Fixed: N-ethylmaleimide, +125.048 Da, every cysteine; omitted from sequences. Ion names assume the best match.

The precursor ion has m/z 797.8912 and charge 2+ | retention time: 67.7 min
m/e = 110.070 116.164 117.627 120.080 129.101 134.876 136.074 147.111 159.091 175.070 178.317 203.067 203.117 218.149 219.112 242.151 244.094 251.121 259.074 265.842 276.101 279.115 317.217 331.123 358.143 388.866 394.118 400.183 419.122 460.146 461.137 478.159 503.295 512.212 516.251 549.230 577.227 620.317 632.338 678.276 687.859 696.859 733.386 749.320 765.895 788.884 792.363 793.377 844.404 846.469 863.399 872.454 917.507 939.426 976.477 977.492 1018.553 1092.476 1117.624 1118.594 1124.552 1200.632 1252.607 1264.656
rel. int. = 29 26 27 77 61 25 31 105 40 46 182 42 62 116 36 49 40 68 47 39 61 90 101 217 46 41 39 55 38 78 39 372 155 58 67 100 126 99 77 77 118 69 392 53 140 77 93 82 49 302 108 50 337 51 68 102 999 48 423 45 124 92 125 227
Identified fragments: 129.101 y1-H2O | 147.111 y1 | 159.091 immonium W | 175.070 a2 | 203.067 b2 | 218.149 y2 | 244.094 internal DQ | 276.101 internal QM(ox) | 317.217 y3 | 331.123 b3 | 460.146 b4-H2O | 461.137 b4-NH3 | 478.159 b4 | 503.295 y4 | 549.230 a5 | 577.227 b5 | 632.338 y5 | 678.276 b6 | 687.859 y12-H2O²⁺ | 696.859 y12²⁺ | 733.386 y6 | 765.895 p-CH4SO²⁺ | 788.884 p-H2O²⁺ | 846.469 y7 | 917.507 y8 | 1018.553 y9 | 1092.476 b10 | 1117.624 y10 | 1264.656 y11
Likeliest peptide: SDQM(ox)VTAITEWVAK, 0.99
Modified residues: oxidation on M4
Elemental formula: C69H111N17O24S
Monoisotopic mass: 1593.7709 Da
Precursor error: -1.9 ppm
Cleavages seen: 12 of 13
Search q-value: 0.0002
Order not fixed by the main ion series: S1-D2

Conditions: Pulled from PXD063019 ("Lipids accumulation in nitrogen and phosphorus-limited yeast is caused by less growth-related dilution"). Organisms in this study: Yarrowia lipolytica and Rhodotorula toruloides. Sample conditions: strain: IFO0880; material: cells; method: label-free data-dependent acquisition, Orbitrap Fusion Lumos. Digestion of the proteins employed trypsin. MS2 fragmentation method: HCD.